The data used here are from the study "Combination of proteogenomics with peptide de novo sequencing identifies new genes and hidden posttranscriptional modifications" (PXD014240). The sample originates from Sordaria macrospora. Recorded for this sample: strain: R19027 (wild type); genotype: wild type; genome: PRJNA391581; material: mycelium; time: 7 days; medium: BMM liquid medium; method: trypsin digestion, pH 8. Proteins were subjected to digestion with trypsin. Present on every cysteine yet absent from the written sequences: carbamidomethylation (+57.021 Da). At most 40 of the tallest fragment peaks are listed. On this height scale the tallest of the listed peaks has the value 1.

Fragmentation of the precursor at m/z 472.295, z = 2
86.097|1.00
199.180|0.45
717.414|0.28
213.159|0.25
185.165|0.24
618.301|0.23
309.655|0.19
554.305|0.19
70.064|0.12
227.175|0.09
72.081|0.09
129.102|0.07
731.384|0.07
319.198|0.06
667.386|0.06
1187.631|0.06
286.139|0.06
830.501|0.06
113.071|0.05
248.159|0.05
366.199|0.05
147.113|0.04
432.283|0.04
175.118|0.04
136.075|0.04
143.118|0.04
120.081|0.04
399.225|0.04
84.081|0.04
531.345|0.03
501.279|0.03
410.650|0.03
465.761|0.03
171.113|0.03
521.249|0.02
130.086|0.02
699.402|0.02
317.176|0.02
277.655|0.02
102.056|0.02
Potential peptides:
1. LLGEVLATK (prob. 0.99)
Modifications: none
Elemental formula: C43H78N10O13
Intensity explained: 70%
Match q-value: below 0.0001
Organism: Sordaria macrospora
Neutral mass: 942.575 Da
Labelled peaks: 86.097 imm. L/I, 199.180 a2, 717.414 y7, 213.159 VL internal, 185.165 VL-CO internal, 227.175 b2, 72.081 imm. V, 129.102 y1-H2O, 319.198 y3, 286.139 GEV internal, 830.501 y8, 248.159 y2, 147.113 y1, 432.283 y4, 143.118 LG-CO internal, 399.225 LGEV internal, 84.081 imm. K-NH3, 531.345 y5, 171.113 LG internal, 130.086 y1-NH3, 699.402 y7-H2O, 102.056 imm. E